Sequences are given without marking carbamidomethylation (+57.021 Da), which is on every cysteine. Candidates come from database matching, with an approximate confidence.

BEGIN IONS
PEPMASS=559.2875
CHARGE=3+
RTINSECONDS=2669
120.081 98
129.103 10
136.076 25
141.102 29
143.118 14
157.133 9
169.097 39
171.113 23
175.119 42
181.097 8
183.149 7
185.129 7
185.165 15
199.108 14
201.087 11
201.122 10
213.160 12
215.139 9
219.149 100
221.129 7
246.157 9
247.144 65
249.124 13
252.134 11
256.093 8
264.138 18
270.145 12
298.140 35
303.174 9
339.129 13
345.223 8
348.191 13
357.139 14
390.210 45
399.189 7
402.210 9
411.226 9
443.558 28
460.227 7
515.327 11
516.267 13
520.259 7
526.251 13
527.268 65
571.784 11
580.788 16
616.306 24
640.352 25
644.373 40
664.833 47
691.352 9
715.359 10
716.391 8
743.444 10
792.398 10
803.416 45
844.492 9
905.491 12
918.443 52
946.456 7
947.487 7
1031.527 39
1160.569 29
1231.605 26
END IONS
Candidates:
#1 VFTPAELDYLHSQR - very strong, 99%
Mods: none
Chemical formula: C76H114N20O23
Intensity explained: 79%
Bond coverage: 12 of 13
Source protein: Pyridoxamine 5'-phosphate oxidase N-terminal domain-containing protein (FRAAL3595, Q0RJS3)
Location: 2-15
Protein's organism: Frankia alni
Neutral mass: 1674.841 Da
Order not fixed by the main ion series: V1-F2
What each peak is: 120.081: imm(F), 136.076: imm(Y), 141.102: internal-PA-28, 169.097: internal-PA, 171.113: internal-TP-28, 175.119: y1, 181.097: internal-TP-18, 199.108: internal-TP, 201.087: internal-AE, 219.149: a2, 221.129: internal-FT-28, 247.144: b2, 249.124: internal-FT, 252.134: internal-TPA-18, 264.138: y4^2, 270.145: internal-TPA, 298.140: internal-PAE, 303.174: y2, 348.191: b3, 390.210: y3, 399.189: internal-TPAE, 402.210: y6^2, 411.226: internal-PAEL, 443.558: y11^3, 516.267: y8^2, 526.251: internal-PAELD, 527.268: y4, 571.784: y9-18^2, 580.788: y9^2, 616.306: y10^2, 640.352: y5, 664.833: y11^2, 715.359: y12^2, 803.416: y6, 918.443: y7, 1031.527: y8, 1160.569: y9, 1231.605: y10

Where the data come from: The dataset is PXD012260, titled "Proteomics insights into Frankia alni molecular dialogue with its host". Biological source: Frankia alni ACN14a. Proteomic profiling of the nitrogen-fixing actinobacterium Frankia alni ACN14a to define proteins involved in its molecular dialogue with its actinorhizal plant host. The sample: strain: ACN14a. The protease used was trypsin. The mass spectrometer was Q Exactive.